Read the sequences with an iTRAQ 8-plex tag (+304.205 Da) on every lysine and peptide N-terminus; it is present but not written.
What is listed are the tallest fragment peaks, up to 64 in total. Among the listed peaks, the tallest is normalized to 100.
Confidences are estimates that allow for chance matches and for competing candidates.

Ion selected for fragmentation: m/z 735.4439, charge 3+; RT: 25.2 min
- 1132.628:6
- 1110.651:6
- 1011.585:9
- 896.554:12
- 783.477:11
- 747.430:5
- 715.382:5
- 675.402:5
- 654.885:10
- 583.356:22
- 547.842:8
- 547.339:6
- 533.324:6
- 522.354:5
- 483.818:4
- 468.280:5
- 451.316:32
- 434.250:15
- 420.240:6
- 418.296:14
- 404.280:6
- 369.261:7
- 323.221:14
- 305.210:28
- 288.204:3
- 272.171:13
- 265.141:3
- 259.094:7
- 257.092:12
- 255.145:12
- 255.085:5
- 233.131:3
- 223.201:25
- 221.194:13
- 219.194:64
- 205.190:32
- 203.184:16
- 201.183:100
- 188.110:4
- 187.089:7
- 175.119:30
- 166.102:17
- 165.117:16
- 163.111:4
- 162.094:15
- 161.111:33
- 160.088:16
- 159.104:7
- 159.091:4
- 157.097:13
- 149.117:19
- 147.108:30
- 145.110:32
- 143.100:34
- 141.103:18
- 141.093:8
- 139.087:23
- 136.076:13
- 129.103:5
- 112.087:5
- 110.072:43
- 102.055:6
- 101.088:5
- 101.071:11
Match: KTQQVDISIPTLPR, 90%
Elemental formula: C84[13C]14H170N26[15N]2O28
Intensity explained: 19%
Cleavages seen: 9 of 13
Organism: Acanthochromis polyacanthus
Fragment assignments: 101.071 -> immonium Q, 112.087 -> immonium R-NH3, 175.119 -> y1, 255.145 -> y2-NH3, 272.171 -> y2, 305.210 -> whole tag, 369.261 -> b1++, 483.818 -> b3++, 547.842 -> b4++, 583.356 -> y5, 654.885 -> b6++, 783.477 -> y7, 896.554 -> y8, 1011.585 -> y9, 1110.651 -> y10

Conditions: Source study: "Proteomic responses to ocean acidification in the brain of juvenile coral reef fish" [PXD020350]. Biological source: Acanthochromis polyacanthus. Sample details: material: whole brain; time: juvenile, 5 weeks old; extract: protein, tryptic peptides, SCX fractionated; mixed channels: control and elevated CO2 (short-term, long-term, inter-generational) for sensitive and tolerant parental phenotypes. For digestion, trypsin was used. Mass spectrometer: Q Exactive HF.